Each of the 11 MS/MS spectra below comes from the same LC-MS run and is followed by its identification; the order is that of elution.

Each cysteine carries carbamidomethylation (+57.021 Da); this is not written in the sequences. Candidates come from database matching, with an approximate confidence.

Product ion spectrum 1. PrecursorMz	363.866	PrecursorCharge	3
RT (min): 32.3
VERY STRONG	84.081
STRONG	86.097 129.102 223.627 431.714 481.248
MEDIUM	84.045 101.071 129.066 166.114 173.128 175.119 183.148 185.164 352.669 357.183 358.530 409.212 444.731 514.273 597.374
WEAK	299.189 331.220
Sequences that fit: {"KVAMVDDRR": "firm, 99%"}
Source protein: Soluble pyridine nucleotide transhydrogenase (sthA, Q88KY8)
Protein's organism: Pseudomonas putida
Peak annotations: [(175.119, "y1"), (331.220, "y2"), (166.114, "y2 2+"), (223.627, "y3 2+"), (431.714, "y7 2+"), (481.248, "y8 2+"), (84.081, "imm(K-NH3)")]

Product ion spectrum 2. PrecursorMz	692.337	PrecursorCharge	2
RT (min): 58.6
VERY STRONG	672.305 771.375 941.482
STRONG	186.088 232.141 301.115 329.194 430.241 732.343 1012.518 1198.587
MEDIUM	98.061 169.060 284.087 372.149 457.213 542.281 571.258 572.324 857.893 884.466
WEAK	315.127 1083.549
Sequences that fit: {"GQDAAGIVTSHDGR": "firm, 99%"}
Source protein: Amidophosphoribosyltransferase (purF, Q88LD5)
Protein's organism: Pseudomonas putida
Peak annotations: [(232.141, "y2"), (571.258, "y5"), (672.305, "y6"), (771.375, "y7"), (884.466, "y8"), (941.482, "y9"), (1012.518, "y10"), (1083.549, "y11"), (542.281, "y11 2+"), (1198.587, "y12"), (186.088, "b2"), (301.115, "b3"), (372.149, "b4"), (169.060, "b2-NH3"), (284.087, "b3-NH3"), (315.127, "internal-QDA")]

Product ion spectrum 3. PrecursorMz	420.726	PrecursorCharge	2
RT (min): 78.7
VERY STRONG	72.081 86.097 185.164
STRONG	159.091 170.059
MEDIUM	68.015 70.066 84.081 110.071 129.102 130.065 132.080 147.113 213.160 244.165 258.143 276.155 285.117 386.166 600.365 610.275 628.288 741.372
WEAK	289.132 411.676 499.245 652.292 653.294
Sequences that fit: {"VLELTHE": "firm, 99%"}
Source protein: Glyoxalase (elbB, Q88CG1)
Protein's organism: Pseudomonas putida
Peak annotations: [(285.117, "y2"), (386.166, "y3"), (499.245, "y4"), (628.288, "y5"), (741.372, "y6"), (213.160, "b2"), (610.275, "y5-H2O"), (185.164, "a2"), (72.081, "imm(V)"), (86.097, "imm(L/I)"), (110.071, "imm(H)")]

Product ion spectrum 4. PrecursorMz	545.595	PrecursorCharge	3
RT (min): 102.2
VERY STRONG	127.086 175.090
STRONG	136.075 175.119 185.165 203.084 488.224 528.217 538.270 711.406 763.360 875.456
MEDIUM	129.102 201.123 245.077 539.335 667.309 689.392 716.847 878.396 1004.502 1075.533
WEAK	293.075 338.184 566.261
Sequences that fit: {"AMEDIAEGEGDLTKR": "good, 90%"}
Source protein: Methyl-accepting chemotaxis protein McpG (mcpG, Q88N45)
Protein's organism: Pseudomonas putida
Peak annotations: [(175.119, "y1"), (689.392, "y6"), (875.456, "y8"), (1004.502, "y9"), (1075.533, "y10"), (538.270, "y10 2+"), (716.847, "y13 2+"), (203.084, "b2"), (175.090, "a2"), (245.077, "internal-ED")]

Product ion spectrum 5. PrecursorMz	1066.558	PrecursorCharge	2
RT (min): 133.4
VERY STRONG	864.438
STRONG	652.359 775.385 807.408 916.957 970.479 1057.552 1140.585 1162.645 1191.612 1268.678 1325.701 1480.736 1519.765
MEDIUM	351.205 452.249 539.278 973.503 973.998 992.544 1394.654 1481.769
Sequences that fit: {"VSLGGAQGHYGIKPDLSTFGK": "firm, 99%"}
Source protein: Glutamate-1-semialdehyde 2,1-aminomutase (hemL, Q88DP0)
Protein's organism: Pseudomonas putida
Peak annotations: [(351.205, "y3"), (452.249, "y4"), (539.278, "y5"), (652.359, "y6"), (864.438, "y8"), (992.544, "y9"), (1162.645, "y11"), (1325.701, "y12"), (1519.765, "y14"), (916.957, "y18 2+"), (973.503, "y19 2+"), (807.408, "b9"), (970.479, "b10"), (1140.585, "b12"), (1268.678, "b13"), (1480.736, "b15"), (1057.552, "precursor-H2O 2+"), (973.998, "y19 2+ isotope")]

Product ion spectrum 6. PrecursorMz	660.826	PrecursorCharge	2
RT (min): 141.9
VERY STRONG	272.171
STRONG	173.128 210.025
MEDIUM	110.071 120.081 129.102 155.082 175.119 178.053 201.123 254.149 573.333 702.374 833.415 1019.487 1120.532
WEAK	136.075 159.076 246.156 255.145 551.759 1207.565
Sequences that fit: {"LSTGEMEDLVAR": "firm, 99%"}
Source protein: Propionyl-CoA synthetase (prpE, Q88KD9)
Protein's organism: Pseudomonas putida
Peak annotations: [(175.119, "y1"), (246.156, "y2"), (573.333, "y5"), (702.374, "y6"), (833.415, "y7"), (1019.487, "y9"), (1120.532, "y10"), (1207.565, "y11"), (201.123, "b2"), (551.759, "y10-H2O 2+"), (173.128, "a2")]

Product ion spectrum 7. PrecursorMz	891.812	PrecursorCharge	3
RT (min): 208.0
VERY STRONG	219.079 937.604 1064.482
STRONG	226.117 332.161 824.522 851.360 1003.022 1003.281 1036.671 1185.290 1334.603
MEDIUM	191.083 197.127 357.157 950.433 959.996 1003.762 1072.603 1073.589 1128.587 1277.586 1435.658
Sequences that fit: {"ALLGKIDLIVTTTGNVNVCDANMLK": "good, 90%"}
Source protein: Adenosylhomocysteinase (ahcY, A5WA09)
Protein's organism: Pseudomonas putida
Peak annotations: [(851.360, "y7"), (950.433, "y8"), (1064.482, "y9"), (1277.586, "y11"), (1334.603, "y12"), (1435.658, "y13"), (824.522, "b8"), (937.604, "b9"), (1036.671, "b10")]

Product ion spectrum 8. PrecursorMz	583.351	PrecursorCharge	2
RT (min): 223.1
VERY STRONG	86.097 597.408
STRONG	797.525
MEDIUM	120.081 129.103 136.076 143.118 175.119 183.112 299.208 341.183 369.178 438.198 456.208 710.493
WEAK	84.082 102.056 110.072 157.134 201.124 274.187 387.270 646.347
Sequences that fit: {"(pyro)-QSGLSLPLLVR": "firm, 99%"}
Source protein: Biosynthetic arginine decarboxylase (speA, Q88QC7)
Protein's organism: Pseudomonas putida
Peak annotations: [(175.119, "y1"), (274.187, "y2"), (387.270, "y3"), (597.408, "y5"), (299.208, "y5 2+"), (710.493, "y6"), (797.525, "y7"), (369.178, "b4"), (456.208, "b5"), (438.198, "b5-H2O"), (341.183, "a4"), (183.112, "internal-LS-H2O"), (201.124, "internal-LS"), (86.097, "imm(L/I)")]

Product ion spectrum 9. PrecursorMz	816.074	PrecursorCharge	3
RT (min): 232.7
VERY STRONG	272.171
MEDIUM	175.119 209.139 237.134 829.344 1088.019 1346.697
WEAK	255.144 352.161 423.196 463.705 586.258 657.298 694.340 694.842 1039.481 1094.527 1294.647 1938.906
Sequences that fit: {"HVDAYAGDPILSLMETFKADPR": "firm, 99%"}
Source protein: Aminotransferase (amaC, Q88GX7)
Protein's organism: Pseudomonas putida
Peak annotations: [(175.119, "y1"), (272.171, "y2"), (1094.527, "y9"), (1294.647, "y11"), (237.134, "b2"), (352.161, "b3"), (423.196, "b4"), (586.258, "b5"), (657.298, "b6"), (829.344, "b8"), (463.705, "b9 2+"), (1039.481, "b10"), (1088.019, "b20 2+"), (255.144, "y2-NH3"), (209.139, "a2")]

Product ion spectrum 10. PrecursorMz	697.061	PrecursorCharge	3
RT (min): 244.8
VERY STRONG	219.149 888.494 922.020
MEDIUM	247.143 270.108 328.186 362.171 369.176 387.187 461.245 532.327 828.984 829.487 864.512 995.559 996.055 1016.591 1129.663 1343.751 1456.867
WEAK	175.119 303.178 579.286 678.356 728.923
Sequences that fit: {"VFDATVLDVLKPIVFEQR": "firm, 99%"}
Source protein: Fatty acid oxidation complex subunit alpha (fadB, Q88L02)
Protein's organism: Pseudomonas putida
Peak annotations: [(175.119, "y1"), (303.178, "y2"), (579.286, "y4"), (678.356, "y5"), (888.494, "y7"), (1016.591, "y8"), (1129.663, "y9"), (1343.751, "y11"), (1456.867, "y12"), (728.923, "y12 2+"), (828.984, "y14 2+"), (864.512, "y15 2+"), (922.020, "y16 2+"), (995.559, "y17 2+"), (247.143, "b2"), (362.171, "b3"), (829.487, "b15 2+"), (219.149, "a2"), (328.186, "internal-VLD"), (387.187, "internal-DATV"), (996.055, "y17 2+ isotope")]

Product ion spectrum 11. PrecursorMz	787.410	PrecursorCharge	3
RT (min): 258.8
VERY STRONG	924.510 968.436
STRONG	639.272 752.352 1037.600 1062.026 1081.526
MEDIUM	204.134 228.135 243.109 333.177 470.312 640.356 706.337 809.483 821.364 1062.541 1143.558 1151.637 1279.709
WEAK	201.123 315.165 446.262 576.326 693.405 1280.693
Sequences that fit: {"VTLRPIEDINQIFDEMLEGK": "firm, 99%"}
Source protein: alcohol dehydrogenase (adhP, Q88G86)
Protein's organism: Pseudomonas putida
Peak annotations: [(204.134, "y2"), (333.177, "y3"), (446.262, "y4"), (706.337, "y6"), (821.364, "y7"), (968.436, "y8"), (1081.526, "y9"), (201.123, "b2"), (470.312, "b4"), (809.483, "b7"), (924.510, "b8"), (1037.600, "b9"), (1151.637, "b10"), (576.326, "b10 2+"), (1279.709, "b11"), (640.356, "b11 2+"), (315.165, "y3-H2O"), (228.135, "internal-IN"), (243.109, "internal-NQ")]

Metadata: Organism: Pseudomonas putida KT2440. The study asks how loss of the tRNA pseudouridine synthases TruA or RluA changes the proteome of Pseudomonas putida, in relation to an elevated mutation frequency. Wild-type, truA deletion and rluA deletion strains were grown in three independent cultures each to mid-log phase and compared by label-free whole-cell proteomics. The sample was digested using trypsin. MS/MS acquired on LTQ Orbitrap XL.